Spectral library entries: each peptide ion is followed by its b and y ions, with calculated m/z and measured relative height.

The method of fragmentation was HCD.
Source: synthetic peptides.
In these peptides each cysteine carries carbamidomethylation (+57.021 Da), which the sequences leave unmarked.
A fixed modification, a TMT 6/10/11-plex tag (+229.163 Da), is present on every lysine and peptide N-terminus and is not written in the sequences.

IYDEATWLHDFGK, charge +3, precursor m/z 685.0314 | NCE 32
343.254 (9) b1+
376.276 (9) y1+
416.729 (83) y5++
433.297 (36) y2+
473.271 (15) y6++
506.318 (2) b2+
566.311 (6) y7++
580.366 (74) y3+
616.835 (4) y8++
621.345 (17) b3+
652.353 (4) y9++
679.851 (13) b9++
695.393 (100) y4+
716.875 (6) y10++
737.364 (36) b10++
750.387 (17) b4+
810.898 (6) b11++
821.424 (23) b5+
832.451 (70) y5+
839.409 (2) b12++
855.920 (6) y12++
922.472 (66) b6+
945.536 (13) y6+
1108.551 (32) b7+
1131.615 (2) y7+
1221.635 (34) b8+

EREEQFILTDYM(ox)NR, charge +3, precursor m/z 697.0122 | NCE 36
175.119 (16) y1+
258.161 (6) b2++
289.162 (6) y2+
322.682 (5) b3++
359.213 (3) b1+
387.203 (24) b4++
436.197 (1) y3+
451.232 (29) b5++
524.767 (58) b6++
581.309 (58) b7++
599.261 (17) y4+
637.851 (36) b8++
644.357 (1) b3+
688.375 (13) b9++
714.288 (6) y5+
745.888 (100) b10++
773.399 (7) b4+
815.335 (16) y6+
827.420 (10) b11++
900.937 (2) b12++
901.458 (11) b5+
928.419 (15) y7+
957.959 (2) b13++
1041.503 (4) y8+
1048.526 (19) b6+
1161.610 (12) b7+
1188.572 (2) y9+
1274.694 (4) b8+
1316.630 (2) y10+
1490.769 (3) b10+

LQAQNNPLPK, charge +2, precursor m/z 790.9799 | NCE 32
343.254 (16) b1+
376.276 (5) y1+
471.313 (19) b2+
473.328 (100) y2+
542.350 (11) b3+
586.413 (3) y3+
670.409 (13) b4+
683.465 (29) y4+
784.451 (13) b5+
797.508 (6) y5+
898.494 (35) b6+
911.551 (6) y6+
995.547 (6) b7+
1039.610 (4) y7+
1108.631 (25) b8+
1110.647 (6) y8+
1238.705 (4) y9+

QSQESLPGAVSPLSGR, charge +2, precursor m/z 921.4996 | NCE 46
175.119 (77) y1+
232.140 (19) y2+
319.172 (17) y3+
358.229 (100) b1+
432.257 (5) y4+
445.261 (51) b2+
527.306 (4) y11++
529.309 (42) y5+
573.319 (54) b3+
616.341 (19) y6+
702.362 (84) b4+
715.410 (8) y7+
786.447 (5) y8+
789.394 (86) b5+
843.468 (6) y9+
902.478 (32) b6+
940.521 (38) y10+
1053.605 (5) y11+
1056.552 (8) b8+
1127.589 (4) b9+
1140.637 (9) y12+
1269.680 (3) y13+
1484.770 (3) y15+

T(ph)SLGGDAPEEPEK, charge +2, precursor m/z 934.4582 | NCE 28
376.276 (38) y1+
411.184 (42) b1+
498.216 (7) b2+
505.318 (2) y2+
602.371 (100) y3+
611.300 (18) b3+
668.322 (10) b4+
725.343 (5) b5+
731.414 (20) y4+
840.370 (68) b6+
860.456 (4) y5+
911.407 (29) b7+
957.509 (51) y6+
1028.546 (70) y7+
1137.503 (4) b9+
1143.573 (3) y8+
1200.595 (7) y9+
1257.616 (15) y10+
1266.545 (13) b10+
1370.700 (6) y11+
1457.732 (13) y12+
1492.641 (2) b12+

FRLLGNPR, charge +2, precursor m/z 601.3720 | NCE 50
175.119 (100) y1+
222.122 (8) y4++
272.172 (46) y2+
377.239 (34) b1+
386.215 (6) y3+
408.768 (4) b5++
443.236 (13) y4+
465.790 (6) b6++
533.340 (21) b2+
556.320 (17) y5+
669.404 (18) y6+
816.529 (9) b5+
930.572 (11) b6+

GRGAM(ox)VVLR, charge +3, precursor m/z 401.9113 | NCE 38
175.119 (100) y1+
222.150 (15) b2++
243.674 (2) y4++
250.661 (7) b3++
286.179 (10) b4++
287.192 (6) b1+
288.203 (27) y2+
359.697 (11) b5++
387.271 (64) y3+
409.231 (14) b6++
458.765 (8) b7++
459.271 (5) y8++
486.340 (44) y4+
515.307 (4) b8++
571.351 (3) b4+

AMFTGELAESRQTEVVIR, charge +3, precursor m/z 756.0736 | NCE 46
175.119 (100) y1+
288.203 (15) y2+
301.207 (59) b1+
387.271 (12) y3+
432.248 (52) b2+
486.340 (20) y4+
544.315 (14) y9++
579.316 (30) b3+
615.382 (9) y5+
644.354 (3) y11++
680.364 (17) b4+
700.896 (3) y12++
711.866 (2) b11++
716.430 (11) y6+
737.385 (28) b5+
775.895 (2) b12++
844.489 (9) y7+
866.428 (47) b6+
890.940 (11) b14++
979.512 (6) b7+
1050.549 (3) b8+

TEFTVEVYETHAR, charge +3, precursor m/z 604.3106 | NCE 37
175.119 (40) y1+
192.111 (2) y3++
242.635 (3) y4++
246.156 (9) y2+
307.156 (5) y5++
331.218 (4) b1+
383.215 (10) y3+
388.688 (8) y6++
438.222 (3) y7++
460.260 (33) b2+
484.263 (32) y4+
607.329 (43) b3+
613.305 (63) y5+
708.377 (100) b4+
776.369 (68) y6+
807.445 (35) b5+
875.437 (30) y7+
936.488 (52) b6+
1004.480 (28) y8+
1035.556 (9) b7+
1103.548 (5) y9+

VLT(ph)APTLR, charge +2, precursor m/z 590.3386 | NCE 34
175.119 (100) y1+
288.203 (12) y2+
329.239 (73) b1+
389.251 (9) y3+
442.323 (36) b2+
486.303 (51) y4+
557.341 (95) y5+
623.337 (2) b3+
694.374 (3) b4+
1005.558 (2) b7+

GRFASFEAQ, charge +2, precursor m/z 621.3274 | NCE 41
147.076 (66) y1+
218.114 (20) y2+
374.719 (23) b5++
443.293 (10) b2+
448.253 (20) b6++
512.774 (100) b7++
548.293 (15) b8++
661.398 (6) b4+
748.430 (18) b5+
895.499 (17) b6+
955.463 (7) y8+
1024.541 (46) b7+
1095.578 (6) b8+